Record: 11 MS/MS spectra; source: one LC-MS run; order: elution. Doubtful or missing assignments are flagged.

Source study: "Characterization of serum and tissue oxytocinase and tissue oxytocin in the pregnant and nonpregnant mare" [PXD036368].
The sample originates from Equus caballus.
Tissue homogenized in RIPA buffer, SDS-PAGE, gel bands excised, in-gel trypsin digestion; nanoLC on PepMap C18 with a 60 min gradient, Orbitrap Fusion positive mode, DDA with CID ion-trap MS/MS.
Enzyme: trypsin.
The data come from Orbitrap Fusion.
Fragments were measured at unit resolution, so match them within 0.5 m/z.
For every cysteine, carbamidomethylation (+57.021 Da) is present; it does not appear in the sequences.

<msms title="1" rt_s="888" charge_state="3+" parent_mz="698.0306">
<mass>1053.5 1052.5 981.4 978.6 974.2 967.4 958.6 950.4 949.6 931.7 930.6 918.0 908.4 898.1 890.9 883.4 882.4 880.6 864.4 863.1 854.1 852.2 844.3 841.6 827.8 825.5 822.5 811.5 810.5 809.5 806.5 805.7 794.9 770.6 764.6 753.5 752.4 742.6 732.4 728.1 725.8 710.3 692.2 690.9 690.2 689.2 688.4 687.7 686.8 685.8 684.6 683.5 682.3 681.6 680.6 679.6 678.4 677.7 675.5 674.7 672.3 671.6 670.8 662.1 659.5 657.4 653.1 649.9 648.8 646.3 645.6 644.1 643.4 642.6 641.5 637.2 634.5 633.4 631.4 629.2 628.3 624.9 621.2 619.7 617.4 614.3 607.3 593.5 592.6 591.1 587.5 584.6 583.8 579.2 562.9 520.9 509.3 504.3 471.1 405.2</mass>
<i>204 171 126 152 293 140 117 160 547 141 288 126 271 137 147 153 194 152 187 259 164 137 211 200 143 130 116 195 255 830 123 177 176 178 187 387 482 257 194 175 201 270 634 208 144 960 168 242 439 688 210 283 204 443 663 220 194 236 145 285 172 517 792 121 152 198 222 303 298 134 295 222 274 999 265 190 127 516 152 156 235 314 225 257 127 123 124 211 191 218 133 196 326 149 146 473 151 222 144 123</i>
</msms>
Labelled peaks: -
Likeliest peptide: unknown

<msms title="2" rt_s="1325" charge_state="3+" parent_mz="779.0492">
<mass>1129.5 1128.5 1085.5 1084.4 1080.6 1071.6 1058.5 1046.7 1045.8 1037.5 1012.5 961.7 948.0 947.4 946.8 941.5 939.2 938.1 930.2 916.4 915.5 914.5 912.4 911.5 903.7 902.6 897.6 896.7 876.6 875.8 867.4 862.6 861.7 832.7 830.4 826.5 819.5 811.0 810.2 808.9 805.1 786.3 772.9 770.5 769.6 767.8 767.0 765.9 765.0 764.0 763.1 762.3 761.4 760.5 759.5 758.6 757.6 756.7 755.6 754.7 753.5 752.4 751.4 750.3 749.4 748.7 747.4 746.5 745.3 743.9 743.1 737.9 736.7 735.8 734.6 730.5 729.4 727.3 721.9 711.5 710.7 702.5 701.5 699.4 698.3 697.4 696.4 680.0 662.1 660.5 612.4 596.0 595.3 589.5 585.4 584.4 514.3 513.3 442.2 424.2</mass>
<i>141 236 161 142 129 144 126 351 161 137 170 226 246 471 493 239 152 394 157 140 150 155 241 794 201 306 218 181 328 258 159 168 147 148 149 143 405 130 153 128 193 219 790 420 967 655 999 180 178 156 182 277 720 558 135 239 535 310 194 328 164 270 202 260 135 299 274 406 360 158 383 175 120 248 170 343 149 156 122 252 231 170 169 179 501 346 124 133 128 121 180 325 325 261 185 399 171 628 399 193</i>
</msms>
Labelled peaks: 442.2 -> y4+, 513.3 -> y5+ +A, 584.4 -> y6+ +A, 826.5 -> y8+ +EL, 941.5 -> y9+ +D, 1012.5 -> y10+ +A, 660.5 -> y12++ +CM(+15.99), 612.4 -> b5+, 914.5 -> b8+ +SSQ, 662.1 -> b11++ +TCM(+15.99), 754.7 -> b13++ +AD, 819.5 -> b14++ +E, 875.8 -> b15++ +L, 911.5 -> b16++ +A, 946.8 -> b17++ +A, 697.4 -> y7+ or b12++, 772.9 -> precursor-H2O+++, 514.3 -> y5+ isotope, 585.4 -> y6+ isotope
Likeliest peptide: KLQELSSQTCM(+15.99)ADELAAPTPK with an M+1 precursor (99%)
Backbone bonds with an ion: 10 of 20
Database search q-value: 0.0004

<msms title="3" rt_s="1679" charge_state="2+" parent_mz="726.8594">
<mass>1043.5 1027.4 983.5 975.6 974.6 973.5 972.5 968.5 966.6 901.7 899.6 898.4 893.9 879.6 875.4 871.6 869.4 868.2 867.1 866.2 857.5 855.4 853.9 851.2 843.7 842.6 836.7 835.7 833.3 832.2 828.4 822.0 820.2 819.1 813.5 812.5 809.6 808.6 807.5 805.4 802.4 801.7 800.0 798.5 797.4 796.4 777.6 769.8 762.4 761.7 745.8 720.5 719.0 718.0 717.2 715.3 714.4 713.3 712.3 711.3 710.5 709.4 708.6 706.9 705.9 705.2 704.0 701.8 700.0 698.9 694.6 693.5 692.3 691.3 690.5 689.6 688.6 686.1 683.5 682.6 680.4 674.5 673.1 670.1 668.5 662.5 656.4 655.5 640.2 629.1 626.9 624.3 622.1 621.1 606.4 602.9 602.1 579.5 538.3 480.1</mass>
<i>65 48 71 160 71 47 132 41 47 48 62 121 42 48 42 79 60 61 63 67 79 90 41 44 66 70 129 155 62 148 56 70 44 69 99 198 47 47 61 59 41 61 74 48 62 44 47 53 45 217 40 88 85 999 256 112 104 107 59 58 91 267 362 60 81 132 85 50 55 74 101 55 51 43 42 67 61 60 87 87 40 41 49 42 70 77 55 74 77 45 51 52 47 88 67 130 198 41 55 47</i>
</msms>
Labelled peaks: -
Likeliest peptide: unidentified

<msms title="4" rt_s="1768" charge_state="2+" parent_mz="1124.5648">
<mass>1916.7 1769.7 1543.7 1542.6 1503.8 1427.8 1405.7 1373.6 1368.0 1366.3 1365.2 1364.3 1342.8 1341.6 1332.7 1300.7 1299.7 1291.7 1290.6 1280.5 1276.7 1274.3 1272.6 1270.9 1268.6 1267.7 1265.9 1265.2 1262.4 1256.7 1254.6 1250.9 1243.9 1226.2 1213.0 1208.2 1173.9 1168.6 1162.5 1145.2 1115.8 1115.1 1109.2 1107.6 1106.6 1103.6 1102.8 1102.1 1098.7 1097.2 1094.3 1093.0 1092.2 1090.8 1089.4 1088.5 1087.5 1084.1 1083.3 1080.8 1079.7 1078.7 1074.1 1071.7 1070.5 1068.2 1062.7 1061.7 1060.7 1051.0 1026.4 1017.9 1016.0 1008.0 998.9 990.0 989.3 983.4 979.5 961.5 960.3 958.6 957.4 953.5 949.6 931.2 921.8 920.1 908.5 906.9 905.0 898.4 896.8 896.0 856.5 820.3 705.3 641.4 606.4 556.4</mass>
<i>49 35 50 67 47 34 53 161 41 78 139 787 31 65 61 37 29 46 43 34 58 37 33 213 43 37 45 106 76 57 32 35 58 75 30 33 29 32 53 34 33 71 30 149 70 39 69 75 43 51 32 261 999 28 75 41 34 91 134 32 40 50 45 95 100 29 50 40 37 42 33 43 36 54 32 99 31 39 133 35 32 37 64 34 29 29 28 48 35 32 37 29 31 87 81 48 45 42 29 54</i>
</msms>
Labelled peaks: 606.4 -> y5+, 705.3 -> y6+ +V, 820.3 -> y7+ +D, 1061.7 -> y9+ +LQ, 1162.5 -> y10+ +T, 1290.6 -> y11+ +K, 1405.7 -> y12+ +D, 896.0 -> y16++, 957.4 -> b9+, 1299.7 -> b12+ +KTL, 1427.8 -> b13+ +Q, 1542.6 -> b14+ +D, 1272.6 -> y11-H2O+, 1168.6 -> b11-H2O+, 958.6 -> b9+ isotope, 1543.7 -> b14+ isotope
Likeliest peptide: VLEDNSALDKTLQDVQM(+15.99)PSK with an M+1 precursor (90%)
Backbone bonds with an ion: 9 of 19
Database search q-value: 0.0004

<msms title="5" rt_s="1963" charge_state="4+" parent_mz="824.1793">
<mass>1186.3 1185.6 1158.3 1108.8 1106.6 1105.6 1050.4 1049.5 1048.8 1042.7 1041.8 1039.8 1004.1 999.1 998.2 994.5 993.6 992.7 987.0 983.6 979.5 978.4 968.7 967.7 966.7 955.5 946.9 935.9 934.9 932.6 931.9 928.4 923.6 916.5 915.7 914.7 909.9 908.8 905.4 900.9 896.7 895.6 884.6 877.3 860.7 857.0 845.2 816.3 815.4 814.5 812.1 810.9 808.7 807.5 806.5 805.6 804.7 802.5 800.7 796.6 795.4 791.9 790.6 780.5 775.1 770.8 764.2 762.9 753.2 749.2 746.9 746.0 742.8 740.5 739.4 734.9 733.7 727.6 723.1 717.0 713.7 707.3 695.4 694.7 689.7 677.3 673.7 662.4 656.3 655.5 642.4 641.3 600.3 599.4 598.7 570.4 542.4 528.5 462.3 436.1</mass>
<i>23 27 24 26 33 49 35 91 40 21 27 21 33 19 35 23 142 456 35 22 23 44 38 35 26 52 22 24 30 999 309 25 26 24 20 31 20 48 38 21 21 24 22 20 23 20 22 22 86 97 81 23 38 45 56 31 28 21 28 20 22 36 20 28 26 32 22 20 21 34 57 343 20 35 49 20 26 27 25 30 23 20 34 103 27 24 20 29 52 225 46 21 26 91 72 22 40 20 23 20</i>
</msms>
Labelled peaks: 677.3 -> y7+, 978.4 -> y10+ +TTV, 992.7 -> y20++, 814.5 -> y24+++, 570.4 -> b4+, 923.6 -> b8+, 655.5 -> b11++ +CLL, 931.9 -> b16-H2O++ or b16-NH3++, 1049.5 -> y21++ or b30+++, 979.5 -> y10+ isotope
Likeliest peptide: IRHYPANACLLPICSLHGAAVTTVEGVGSTK with an M+1 precursor (99%)
Backbone bonds with an ion: 6 of 30
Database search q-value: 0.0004

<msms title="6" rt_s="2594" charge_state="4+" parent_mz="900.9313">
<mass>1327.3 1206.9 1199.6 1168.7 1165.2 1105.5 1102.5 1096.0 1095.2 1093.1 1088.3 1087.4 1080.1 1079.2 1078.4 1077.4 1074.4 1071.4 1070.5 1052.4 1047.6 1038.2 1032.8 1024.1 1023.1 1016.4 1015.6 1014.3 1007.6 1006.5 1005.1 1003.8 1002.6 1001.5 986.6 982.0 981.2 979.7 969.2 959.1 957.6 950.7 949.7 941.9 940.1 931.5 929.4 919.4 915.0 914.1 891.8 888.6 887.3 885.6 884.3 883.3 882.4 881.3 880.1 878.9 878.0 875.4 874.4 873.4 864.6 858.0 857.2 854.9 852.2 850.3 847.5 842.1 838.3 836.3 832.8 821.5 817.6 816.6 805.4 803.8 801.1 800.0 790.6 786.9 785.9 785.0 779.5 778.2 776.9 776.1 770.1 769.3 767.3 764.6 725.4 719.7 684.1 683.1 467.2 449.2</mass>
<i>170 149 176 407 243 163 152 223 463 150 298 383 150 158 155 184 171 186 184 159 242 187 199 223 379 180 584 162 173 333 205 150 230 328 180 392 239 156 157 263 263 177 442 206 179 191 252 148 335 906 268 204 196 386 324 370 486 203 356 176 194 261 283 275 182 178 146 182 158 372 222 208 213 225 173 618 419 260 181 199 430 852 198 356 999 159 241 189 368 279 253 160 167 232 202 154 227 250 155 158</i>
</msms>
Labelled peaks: 785.9 -> y14++, 821.5 -> y15++ +A, 885.6 -> y16++ +Q, 914.1 -> y17++ +G, 949.7 -> y18++ +A, 1023.1 -> y19++ +M(+15.99), 1087.4 -> y20++ +E, 1070.5 -> b9+, 1199.6 -> b10+ +E, 1015.6 -> b19++, 1006.5 -> b19-H2O++
Likeliest peptide: FGQDFNTFLEAGVEM(+15.99)AGQAPSQEDRAQVVSNLK with an M+1 precursor (90%)
Backbone bonds with an ion: 9 of 32
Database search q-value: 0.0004

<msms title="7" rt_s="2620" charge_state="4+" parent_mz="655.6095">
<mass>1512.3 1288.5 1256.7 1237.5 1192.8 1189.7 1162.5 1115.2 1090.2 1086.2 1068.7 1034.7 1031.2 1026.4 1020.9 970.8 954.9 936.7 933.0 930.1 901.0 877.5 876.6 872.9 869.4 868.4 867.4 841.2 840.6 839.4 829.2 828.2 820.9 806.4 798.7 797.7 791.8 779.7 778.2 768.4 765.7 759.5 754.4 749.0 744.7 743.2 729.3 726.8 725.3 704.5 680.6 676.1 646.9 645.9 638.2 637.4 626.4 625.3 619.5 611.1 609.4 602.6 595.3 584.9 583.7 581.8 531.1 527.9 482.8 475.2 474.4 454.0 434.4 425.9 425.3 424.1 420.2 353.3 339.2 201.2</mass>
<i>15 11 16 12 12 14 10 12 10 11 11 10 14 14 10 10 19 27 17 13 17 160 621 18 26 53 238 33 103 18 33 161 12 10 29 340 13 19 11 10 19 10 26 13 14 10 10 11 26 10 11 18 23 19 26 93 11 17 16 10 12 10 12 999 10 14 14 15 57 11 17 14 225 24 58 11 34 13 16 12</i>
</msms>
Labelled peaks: 828.2 -> y14++, 876.6 -> y15++ +P, 584.9 -> y15+++, 797.7 -> y22+++, 840.6 -> y23+++ +E, 754.4 -> b8+, 867.4 -> b9+ +L, 434.4 -> b9++, 482.8 -> b10++ +P, 425.3 -> b4-NH3+, 868.4 -> b9+ isotope
Likeliest peptide: VEGRPGASLPPLDLQALEKELTER with an M+1 precursor (90%)
Backbone bonds with an ion: 5 of 23
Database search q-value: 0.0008

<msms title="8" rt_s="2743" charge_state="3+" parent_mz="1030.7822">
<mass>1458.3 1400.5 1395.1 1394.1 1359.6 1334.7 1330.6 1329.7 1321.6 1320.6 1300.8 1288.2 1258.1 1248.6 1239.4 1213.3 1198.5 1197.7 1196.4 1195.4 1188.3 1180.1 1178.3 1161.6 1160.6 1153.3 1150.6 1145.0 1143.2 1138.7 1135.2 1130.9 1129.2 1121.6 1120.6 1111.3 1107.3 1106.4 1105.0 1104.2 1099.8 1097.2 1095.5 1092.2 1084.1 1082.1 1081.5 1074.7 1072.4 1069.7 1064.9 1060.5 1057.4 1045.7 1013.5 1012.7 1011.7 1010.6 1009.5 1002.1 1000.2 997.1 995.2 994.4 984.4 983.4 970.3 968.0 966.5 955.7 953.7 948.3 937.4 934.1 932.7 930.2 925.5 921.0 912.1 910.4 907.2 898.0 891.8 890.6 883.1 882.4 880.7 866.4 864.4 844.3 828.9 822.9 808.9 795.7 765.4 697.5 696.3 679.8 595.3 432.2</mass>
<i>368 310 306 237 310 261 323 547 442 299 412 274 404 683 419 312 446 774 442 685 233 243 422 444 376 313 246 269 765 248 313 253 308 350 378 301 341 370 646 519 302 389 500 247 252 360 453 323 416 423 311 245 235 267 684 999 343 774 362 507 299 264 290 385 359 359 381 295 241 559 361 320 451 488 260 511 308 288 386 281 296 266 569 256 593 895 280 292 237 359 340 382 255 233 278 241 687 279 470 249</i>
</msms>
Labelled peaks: 432.2 -> y3+ +EQR, 595.3 -> y4+ +Y, 696.3 -> y5+ +T, 882.4 -> y6+ +W, 1010.6 -> y7+ +Q, 1138.7 -> y8+ +Q, 1195.4 -> y9+ +G, 679.8 -> y10++ +Y, 1009.5 -> y16++, 1072.4 -> b8+, 1400.5 -> b11+ +NDV, 765.4 -> b12++ +E, 822.9 -> b13++ +D, 866.4 -> b14++ +S, 948.3 -> b15++ +Y, 1197.7 -> b19++, 1329.7 -> b21++ +TY, 1394.1 -> b22++ +E, 1458.3 -> b23++ +Q, 864.4 -> y6-H2O+, 1320.6 -> b21-H2O++, 697.5 -> y5+ isotope, 1011.7 -> y7+ isotope, 1196.4 -> y9+ isotope
Likeliest peptide: VDWDDRWVNDVEDSYGQQWTYEQR with an M+1 precursor (99%)
Backbone bonds with an ion: 14 of 23
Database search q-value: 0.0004

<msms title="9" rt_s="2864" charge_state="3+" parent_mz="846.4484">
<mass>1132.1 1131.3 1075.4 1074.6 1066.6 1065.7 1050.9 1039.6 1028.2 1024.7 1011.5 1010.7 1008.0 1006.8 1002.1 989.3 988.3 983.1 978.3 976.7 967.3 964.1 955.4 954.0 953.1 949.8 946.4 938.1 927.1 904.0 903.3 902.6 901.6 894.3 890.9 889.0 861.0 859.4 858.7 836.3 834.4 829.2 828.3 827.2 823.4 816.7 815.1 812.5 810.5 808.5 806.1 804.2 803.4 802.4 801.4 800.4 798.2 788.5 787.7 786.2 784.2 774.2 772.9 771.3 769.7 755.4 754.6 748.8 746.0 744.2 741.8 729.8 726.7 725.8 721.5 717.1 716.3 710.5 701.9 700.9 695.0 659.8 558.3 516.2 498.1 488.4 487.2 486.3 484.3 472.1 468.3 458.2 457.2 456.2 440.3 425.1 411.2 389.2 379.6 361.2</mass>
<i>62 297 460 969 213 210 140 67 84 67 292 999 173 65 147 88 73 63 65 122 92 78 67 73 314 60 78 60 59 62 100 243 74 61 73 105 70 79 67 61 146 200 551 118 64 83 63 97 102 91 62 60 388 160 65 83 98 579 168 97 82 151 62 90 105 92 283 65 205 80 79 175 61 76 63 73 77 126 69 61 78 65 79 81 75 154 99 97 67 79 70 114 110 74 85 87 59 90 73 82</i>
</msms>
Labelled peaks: 746.0 -> y12++, 902.6 -> y15++ +SLI, 1010.7 -> y17++ +DT, 1074.6 -> y18++ +Q, 1131.3 -> y19++ +L, 754.6 -> y19+++, 389.2 -> b4+, 1066.6 -> b19++, 716.3 -> b7-NH3+, 802.4 -> y13++ or b8-H2O+, 803.4 -> y20+++ or b8-NH3+, 953.1 -> y16++ or b17++
Likeliest peptide: AGFLQDTSLILYEEVKPNLTER with an M+1 precursor (90%)
Backbone bonds with an ion: 6 of 21
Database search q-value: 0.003

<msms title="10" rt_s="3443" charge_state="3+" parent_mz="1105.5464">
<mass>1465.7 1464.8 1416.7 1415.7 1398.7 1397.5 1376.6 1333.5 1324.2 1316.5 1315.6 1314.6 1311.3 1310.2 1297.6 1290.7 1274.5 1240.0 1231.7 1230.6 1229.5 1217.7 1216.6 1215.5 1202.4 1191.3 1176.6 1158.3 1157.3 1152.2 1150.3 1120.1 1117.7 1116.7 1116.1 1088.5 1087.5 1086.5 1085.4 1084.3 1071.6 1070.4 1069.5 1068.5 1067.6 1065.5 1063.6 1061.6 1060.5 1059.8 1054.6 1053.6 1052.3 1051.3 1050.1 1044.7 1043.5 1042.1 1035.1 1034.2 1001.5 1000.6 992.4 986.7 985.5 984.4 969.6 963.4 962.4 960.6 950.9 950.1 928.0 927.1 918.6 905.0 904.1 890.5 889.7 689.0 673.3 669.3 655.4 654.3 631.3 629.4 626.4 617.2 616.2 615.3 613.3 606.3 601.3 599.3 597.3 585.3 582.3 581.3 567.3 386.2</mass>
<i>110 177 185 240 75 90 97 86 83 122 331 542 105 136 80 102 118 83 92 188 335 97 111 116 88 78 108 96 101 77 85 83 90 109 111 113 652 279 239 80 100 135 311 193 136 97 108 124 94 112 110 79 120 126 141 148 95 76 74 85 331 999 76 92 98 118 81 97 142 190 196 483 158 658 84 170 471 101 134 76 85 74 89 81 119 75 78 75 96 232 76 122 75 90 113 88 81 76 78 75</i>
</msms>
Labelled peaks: 386.2 -> y3+ +PNR, 962.4 -> y8+, 1229.5 -> y11+ +PGL, 615.3 -> y11++, 1376.6 -> y12+ +F, 689.0 -> y12++, 950.1 -> y16++, 1000.6 -> y17++ +T, 1050.1 -> y18++ +V, 597.3 -> b7+, 654.3 -> b8+ +G, 1215.5 -> b13+, 1314.6 -> b14+ +V, 1415.7 -> b15+ +T, 969.6 -> b19++, 1120.1 -> b22++ +FPG, 1176.6 -> b23++ +L, 1464.8 -> b28++, 984.4 -> b11-NH3+, 1297.6 -> b14-NH3+, 626.4 -> a8+, 963.4 -> y8+ isotope, 1216.6 -> b13+ isotope, 1230.6 -> y11+ isotope, 1315.6 -> b14+ isotope, 1416.7 -> b15+ isotope
Likeliest peptide: VVNVAGGGSFLDVVTPM(+15.99)DYFPGLNLEGYPNR with an M+1 precursor (80%); else VVNVAGGGSFLDVVTP(+15.99)MDYFPGLNLEGYPNR with an M+1 precursor (10%)

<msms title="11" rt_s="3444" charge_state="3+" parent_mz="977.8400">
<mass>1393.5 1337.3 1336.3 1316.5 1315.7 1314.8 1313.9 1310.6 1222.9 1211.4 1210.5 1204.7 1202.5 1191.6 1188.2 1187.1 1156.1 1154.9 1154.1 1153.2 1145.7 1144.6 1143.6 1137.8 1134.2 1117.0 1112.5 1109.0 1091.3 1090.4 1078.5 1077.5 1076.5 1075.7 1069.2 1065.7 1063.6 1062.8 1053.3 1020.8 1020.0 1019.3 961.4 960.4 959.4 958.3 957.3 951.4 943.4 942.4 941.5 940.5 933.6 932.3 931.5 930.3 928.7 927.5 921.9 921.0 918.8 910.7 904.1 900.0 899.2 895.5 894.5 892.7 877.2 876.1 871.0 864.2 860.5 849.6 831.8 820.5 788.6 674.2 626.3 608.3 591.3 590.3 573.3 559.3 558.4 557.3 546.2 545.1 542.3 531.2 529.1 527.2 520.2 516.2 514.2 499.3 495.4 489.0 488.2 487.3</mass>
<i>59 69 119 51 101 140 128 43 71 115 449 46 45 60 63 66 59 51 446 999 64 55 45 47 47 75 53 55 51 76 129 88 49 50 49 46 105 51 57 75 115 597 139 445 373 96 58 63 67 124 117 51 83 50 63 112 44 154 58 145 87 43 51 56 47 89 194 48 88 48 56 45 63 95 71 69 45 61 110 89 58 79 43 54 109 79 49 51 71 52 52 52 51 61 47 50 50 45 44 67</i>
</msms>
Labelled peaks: 487.3 -> y4+, 558.4 -> y5+ +A, 820.5 -> y7+ +YV, 1077.5 -> y9+ +QE, 921.0 -> y15++, 1019.3 -> y17++ +PV, 1153.2 -> y20++ +PGN, 1210.5 -> y21++ +N, 626.3 -> b6+, 894.5 -> b9+ +PGN, 1204.7 -> b12+ +PVN, 927.5 -> b17++, 1336.3 -> b24++, 608.3 -> b6-H2O+, 559.3 -> y5+ isotope, 895.5 -> b9+ isotope
Likeliest peptide: ISTPLNPGNPVNNQM(+15.99)FIQEYVANLLK with an M+1 precursor (85%)
Backbone bonds with an ion: 10 of 25
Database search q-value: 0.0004